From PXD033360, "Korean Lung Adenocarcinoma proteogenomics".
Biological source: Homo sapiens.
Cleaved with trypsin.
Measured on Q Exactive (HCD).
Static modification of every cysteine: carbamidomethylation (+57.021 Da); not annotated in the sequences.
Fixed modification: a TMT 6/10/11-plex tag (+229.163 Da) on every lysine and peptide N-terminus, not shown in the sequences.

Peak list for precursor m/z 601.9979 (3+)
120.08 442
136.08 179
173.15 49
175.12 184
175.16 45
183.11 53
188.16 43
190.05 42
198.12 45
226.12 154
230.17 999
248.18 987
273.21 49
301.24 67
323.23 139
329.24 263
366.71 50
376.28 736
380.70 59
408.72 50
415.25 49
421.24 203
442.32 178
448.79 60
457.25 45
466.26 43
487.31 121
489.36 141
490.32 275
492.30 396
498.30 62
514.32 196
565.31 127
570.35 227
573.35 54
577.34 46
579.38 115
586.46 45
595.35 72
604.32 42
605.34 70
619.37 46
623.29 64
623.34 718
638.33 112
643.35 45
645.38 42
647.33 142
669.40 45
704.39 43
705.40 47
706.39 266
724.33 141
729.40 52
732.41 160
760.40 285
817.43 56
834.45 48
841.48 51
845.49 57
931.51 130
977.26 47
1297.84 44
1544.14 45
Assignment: VYMHLPQTDNK
Certainty: 0.99
Also possible: n/a
Calculated mass: 1802.9755 Da; Share of listed intensity explained: 50%; Protein: DNA-directed RNA polymerase II subunit RPB1 (POLR2A, P24928); Species: Homo sapiens; Precursor neutral mass: 1802.972 Da
Annotation: imm Y at 136.08; whole tag at 230.17; a1 at 301.24; b1 at 329.24; y1 at 376.28; b4^2 at 380.70; y5-H2O^2 at 408.72; y6-H2O^2 at 457.25; y6^2 at 466.26; y2 at 490.32; b2 at 492.30; a3 at 595.35; y3 at 605.34; b3 at 623.34; y4 at 706.39; a4 at 732.41; b4 at 760.40; y5-NH3 at 817.43; y5 at 834.45; y6 at 931.51